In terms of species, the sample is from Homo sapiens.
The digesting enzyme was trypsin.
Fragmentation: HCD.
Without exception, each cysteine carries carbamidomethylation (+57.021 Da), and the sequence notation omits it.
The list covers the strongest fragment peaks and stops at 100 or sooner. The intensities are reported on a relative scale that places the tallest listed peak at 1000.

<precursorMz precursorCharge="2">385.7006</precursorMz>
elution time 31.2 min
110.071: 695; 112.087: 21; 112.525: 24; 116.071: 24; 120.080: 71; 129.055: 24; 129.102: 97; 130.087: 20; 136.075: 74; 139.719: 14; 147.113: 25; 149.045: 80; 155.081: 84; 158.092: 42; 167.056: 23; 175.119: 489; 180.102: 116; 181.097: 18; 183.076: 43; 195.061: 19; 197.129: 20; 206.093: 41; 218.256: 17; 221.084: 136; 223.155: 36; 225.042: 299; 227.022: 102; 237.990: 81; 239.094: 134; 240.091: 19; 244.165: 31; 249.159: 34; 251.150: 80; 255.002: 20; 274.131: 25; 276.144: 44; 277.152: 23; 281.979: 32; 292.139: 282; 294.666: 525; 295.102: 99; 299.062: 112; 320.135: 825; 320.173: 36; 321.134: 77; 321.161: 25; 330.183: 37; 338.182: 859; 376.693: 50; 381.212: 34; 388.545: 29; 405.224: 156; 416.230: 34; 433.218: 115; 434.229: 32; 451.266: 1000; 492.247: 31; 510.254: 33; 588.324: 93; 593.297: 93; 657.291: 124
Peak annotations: 175.12: y1, 338.18: y2, 451.27: y3, 588.32: y4, 294.67: y4^2+, 330.18: y5^2+, 183.08: b2, 320.14: b3, 433.22: b4, 158.09: y1-17, 320.17: y2-18, 155.08: a2, 292.14: a3, 405.22: a4, 376.69: precursor-18^2+, 223.16: internal-HL-28, 249.16: internal-LY-28, 251.15: internal-HL, 277.15: internal-LY, 110.07: immonium H, 112.09: immonium R-17, 136.08: immonium Y
Putative peptide: (pyro)-QAHLYR - 98%
Monoisotopic mass: 769.3871 Da | Share of listed intensity explained: 71% | Neutral mass: 769.387 Da | Residues whose order the peaks leave open: none